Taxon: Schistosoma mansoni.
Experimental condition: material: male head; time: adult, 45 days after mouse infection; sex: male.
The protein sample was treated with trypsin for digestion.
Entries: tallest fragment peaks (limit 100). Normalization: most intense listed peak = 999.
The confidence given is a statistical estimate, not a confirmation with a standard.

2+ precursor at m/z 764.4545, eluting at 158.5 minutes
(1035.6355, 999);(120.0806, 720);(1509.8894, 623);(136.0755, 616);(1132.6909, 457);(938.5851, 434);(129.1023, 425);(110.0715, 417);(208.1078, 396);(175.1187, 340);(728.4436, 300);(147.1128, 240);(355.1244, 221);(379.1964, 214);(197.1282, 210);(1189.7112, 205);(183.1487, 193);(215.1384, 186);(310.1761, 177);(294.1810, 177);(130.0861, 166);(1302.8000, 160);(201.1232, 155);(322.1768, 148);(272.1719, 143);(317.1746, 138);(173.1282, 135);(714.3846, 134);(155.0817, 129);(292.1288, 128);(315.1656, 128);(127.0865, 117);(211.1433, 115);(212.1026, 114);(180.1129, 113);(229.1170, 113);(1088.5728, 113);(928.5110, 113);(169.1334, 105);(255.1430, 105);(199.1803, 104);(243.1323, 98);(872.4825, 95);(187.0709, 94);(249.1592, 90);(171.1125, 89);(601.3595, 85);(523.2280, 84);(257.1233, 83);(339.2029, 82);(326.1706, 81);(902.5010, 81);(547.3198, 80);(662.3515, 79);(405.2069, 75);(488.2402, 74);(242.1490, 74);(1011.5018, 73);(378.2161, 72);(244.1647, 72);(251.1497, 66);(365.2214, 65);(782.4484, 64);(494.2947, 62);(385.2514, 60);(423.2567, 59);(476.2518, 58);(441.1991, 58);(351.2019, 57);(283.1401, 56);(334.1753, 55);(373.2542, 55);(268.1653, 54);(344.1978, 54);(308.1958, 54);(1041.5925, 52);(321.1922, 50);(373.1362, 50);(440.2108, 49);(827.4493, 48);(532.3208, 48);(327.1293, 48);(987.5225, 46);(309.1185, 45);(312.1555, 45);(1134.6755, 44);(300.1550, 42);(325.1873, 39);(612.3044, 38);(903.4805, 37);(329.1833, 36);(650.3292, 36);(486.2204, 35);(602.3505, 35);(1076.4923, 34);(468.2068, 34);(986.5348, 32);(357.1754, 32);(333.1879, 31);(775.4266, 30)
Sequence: QPLGPPPLPVFLPR (confident)
PTMs: none
Monoisotopic mass: 1526.8973 Da
Error: -1.9 ppm
Share of listed intensity explained: 39%
Bonds covered: 10 of 13
Neutral mass: 1526.894 Da
Residues the ladder does not order: Q1-P2, P7-L8, P9-V10
What each peak is: 120.0806 [imm. F], 175.1187 [y1], 208.1078 [b2-H2O], 255.1430 [y2-NH3], 268.1653 [internal-PLG], 272.1719 [y2], 308.1958 [internal-PPL], 321.1922 [b3-H2O], 322.1768 [b3-NH3], 339.2029 [b3], 344.1978 [internal-PVF], 365.2214 [internal-PLGP], 378.2161 [b4-H2O], 379.1964 [b4-NH3], 385.2514 [y3], 476.2518 [b5-NH3], 532.3208 [y4], 728.4436 [y6], 782.4484 [b8-H2O], 938.5851 [y8], 1035.6355 [y9], 1132.6909 [y10], 1189.7112 [y11], 1302.8000 [y12]